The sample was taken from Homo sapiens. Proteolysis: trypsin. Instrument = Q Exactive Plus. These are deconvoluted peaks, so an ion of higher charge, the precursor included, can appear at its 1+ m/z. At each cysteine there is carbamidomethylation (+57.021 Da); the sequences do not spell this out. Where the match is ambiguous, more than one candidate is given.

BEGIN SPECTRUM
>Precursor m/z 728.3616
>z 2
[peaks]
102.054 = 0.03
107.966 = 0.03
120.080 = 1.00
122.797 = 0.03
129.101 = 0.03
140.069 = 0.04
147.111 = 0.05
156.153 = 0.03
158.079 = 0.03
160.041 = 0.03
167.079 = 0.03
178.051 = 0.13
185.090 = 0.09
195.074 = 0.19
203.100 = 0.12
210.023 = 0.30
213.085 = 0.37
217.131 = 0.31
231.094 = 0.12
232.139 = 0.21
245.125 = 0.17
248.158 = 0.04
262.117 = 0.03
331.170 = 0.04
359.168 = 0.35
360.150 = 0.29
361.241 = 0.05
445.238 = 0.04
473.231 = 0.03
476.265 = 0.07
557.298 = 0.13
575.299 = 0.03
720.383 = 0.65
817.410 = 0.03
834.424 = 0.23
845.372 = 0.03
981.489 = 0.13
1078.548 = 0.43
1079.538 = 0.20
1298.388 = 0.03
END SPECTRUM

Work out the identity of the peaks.
y1 (147.111), y2 (248.158), y3 (361.241), y4 (476.265), y6 (720.383), y7 (834.424), y8 (981.489), y9 (1078.548), b2 (231.094), y1-H2O (129.101), b2-H2O (213.085), b3-H2O (360.150), a1 (102.054), a2 (203.100), internal FP-CO (217.131), internal FP (245.125), internal FN (262.117), internal PFN (359.168), internal PFDL (473.231), imm F (120.080)

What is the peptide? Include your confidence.
* ETFPFNPFDLTK (very high, 99%)

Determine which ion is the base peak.
m/z 120.080 is imm F: the immonium ion of phenylalanine.

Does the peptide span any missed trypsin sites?
Zero.

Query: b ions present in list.
b2.